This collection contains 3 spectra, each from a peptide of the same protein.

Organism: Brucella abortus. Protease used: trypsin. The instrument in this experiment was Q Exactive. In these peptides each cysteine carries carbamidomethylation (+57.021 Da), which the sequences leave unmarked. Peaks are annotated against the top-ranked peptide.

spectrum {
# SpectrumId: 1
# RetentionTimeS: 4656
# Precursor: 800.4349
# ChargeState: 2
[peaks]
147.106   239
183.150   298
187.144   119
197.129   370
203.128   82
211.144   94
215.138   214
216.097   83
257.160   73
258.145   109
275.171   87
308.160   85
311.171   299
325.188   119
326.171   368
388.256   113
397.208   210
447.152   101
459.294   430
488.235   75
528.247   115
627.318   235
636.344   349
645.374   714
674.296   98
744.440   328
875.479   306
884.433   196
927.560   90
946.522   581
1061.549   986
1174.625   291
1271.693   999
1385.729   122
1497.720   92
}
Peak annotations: 183.150: internal-PL-CO | 187.144: a2 | 197.129: b2-H2O | 211.144: internal-PL | 215.138: b2 | 216.097: internal-TN | 257.160: y2-H2O | 258.145: y2-NH3 | 275.171: y2 | 311.171: b3-H2O | 325.188: internal-NPL | 326.171: internal-PLD | 388.256: y3 | 397.208: internal-PLDA | 459.294: y4 | 488.235: internal-AMVW | 528.247: internal-PLDAM | 627.318: internal-PLDAMV | 636.344: y11 2+ | 645.374: y5 | 744.440: y6 | 875.479: y7 | 946.522: y8 | 1061.549: y9 | 1174.625: y10 | 1271.693: y11 | 1385.729: y12
ID: ITNPLDAMVWALQK (prob. 99%)

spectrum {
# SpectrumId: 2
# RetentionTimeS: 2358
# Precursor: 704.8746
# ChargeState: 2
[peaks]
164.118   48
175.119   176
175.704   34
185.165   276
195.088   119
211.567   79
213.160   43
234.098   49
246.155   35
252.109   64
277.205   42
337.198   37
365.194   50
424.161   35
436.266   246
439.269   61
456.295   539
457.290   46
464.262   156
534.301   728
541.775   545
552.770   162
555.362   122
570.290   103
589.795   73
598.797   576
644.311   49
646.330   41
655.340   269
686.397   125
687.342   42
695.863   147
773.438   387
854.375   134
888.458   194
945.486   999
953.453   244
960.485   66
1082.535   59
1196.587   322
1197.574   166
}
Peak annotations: 175.119: y1 | 185.165: a2 | 195.088: internal-GH | 213.160: b2 | 246.155: y2 | 252.109: internal-GGH | 365.194: internal-LGGH | 436.266: a5 | 439.269: y4-NH3 | 456.295: y4 | 464.262: b5 | 541.775: y10 2+ | 555.362: y5 | 570.290: y11 2+ | 589.795: y12-H2O 2+ | 598.797: y12 2+ | 646.330: y13-H2O 2+ | 655.340: y13 2+ | 686.397: y6 | 695.863: precursor-H2O 2+ | 773.438: y7 | 854.375: b9 | 888.458: y8 | 945.486: y9 | 953.453: b10 | 1082.535: y10 | 1196.587: y12
ID: VLGGHGDSMVPLAR (prob. 99%)

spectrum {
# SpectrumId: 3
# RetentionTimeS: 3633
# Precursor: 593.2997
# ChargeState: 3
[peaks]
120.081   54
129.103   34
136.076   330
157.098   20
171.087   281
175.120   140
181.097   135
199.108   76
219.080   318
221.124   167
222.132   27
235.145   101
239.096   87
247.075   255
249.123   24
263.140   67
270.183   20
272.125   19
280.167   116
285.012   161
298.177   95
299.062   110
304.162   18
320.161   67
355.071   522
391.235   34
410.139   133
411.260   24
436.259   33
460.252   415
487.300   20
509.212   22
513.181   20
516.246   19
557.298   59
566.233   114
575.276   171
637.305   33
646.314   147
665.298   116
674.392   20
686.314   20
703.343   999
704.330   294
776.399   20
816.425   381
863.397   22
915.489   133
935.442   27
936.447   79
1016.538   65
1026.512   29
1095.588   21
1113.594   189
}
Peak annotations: 129.103: internal-VG-CO | 136.076: imm(Y) | 157.098: internal-VG | 175.120: y1 | 181.097: internal-PT-H2O | 199.108: internal-PT | 219.080: a2 | 235.145: internal-YV-CO | 247.075: b2 | 263.140: internal-YV | 270.183: internal-VIG | 272.125: internal-N[Deamidated]GV | 280.167: internal-VPT-H2O | 298.177: internal-VPT | 304.162: y2 | 320.161: internal-YVG | 410.139: b3 | 411.260: internal-PTVI | 460.252: y4 | 509.212: b4 | 557.298: y11 2+ | 566.233: b5 | 575.276: y5 | 637.305: a6 | 646.314: y6 | 665.298: b6 | 686.314: y7-NH3 | 703.343: y7 | 816.425: y8 | 863.397: b8 | 915.489: y9 | 1016.538: y10 | 1095.588: y11-H2O | 1113.594: y11
ID: DMYVGVPTVIGAN[Deamidated]GVER (prob. 99%)

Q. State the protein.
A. Malate dehydrogenase (mdh, Q57AX1).

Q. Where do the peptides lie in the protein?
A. ITNPLDAMVWALQK (119-132), VLGGHGDSMVPLAR (172-185), DMYVGVPTVIGANGVER (268-284).

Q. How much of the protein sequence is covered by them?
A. 45 of its 320 residues (14%).